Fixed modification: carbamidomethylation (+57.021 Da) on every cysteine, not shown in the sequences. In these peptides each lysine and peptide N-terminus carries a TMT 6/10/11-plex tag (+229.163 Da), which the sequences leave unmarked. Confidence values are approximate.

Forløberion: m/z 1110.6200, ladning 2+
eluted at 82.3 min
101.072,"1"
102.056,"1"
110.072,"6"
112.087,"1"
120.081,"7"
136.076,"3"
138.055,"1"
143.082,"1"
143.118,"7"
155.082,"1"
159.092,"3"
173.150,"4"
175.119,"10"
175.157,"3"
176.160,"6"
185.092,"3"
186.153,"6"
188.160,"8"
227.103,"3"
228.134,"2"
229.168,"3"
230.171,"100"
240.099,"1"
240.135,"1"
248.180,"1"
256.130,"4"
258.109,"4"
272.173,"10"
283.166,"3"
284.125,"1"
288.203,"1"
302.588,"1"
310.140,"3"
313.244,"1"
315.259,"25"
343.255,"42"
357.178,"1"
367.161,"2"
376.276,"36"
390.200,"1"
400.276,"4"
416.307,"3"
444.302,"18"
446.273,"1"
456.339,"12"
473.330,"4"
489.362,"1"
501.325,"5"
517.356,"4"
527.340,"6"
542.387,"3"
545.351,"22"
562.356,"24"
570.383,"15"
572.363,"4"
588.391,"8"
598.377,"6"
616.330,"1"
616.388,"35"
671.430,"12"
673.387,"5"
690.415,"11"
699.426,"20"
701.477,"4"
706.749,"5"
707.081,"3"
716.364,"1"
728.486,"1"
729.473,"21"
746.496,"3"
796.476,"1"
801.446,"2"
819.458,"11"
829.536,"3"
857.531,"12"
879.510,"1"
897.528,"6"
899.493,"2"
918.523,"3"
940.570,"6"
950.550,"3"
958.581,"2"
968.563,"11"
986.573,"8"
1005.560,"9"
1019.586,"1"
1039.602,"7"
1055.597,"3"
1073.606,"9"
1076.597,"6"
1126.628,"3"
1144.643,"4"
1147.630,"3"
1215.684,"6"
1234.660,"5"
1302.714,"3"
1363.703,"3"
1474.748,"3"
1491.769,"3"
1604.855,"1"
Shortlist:
- LTTALQESAASVEQWK (prob. 99%)
PTMs: only the fixed ones | Calculated mass: 2219.2203 Da | Precursor mass error: +2.3 ppm | Matched intensity: 68% | Backbone bonds with an ion: 15 of 15
Ions assigned:
376.28 y1
562.36 y2
690.42 y3
819.46 y4
918.52 y5
1005.56 y6
1076.60 y7
1147.63 y8
1234.66 y9
1363.70 y10
1491.77 y11
1604.86 y12
343.26 b1
444.30 b2
545.35 b3
616.39 b4
729.47 b5
857.53 b6
986.57 b7
1073.61 b8
1144.64 b9
1215.68 b10
1302.71 b11
673.39 y3-17
801.45 y4-18
1474.75 y11-17
527.34 b3-18
598.38 b4-18
968.56 b7-18
1055.60 b8-18
1126.63 b9-18
315.26 a1
416.31 a2
517.36 a3
588.39 a4
701.48 a5
829.54 a6
958.58 a7
143.08 int. AA
240.10 int. QE-18
258.11 int. QE
357.18 int. VEQ
101.07 Imm-Q
102.06 Imm-E
159.09 Imm-W
230.17 intact tag

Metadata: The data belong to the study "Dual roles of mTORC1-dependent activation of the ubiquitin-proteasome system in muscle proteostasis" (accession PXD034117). Taxonomy: Mus musculus. Conditions of this sample: material: skeletal muscle. Proteins were cut into peptides with trypsin. Instrument of acquisition: Q Exactive HF.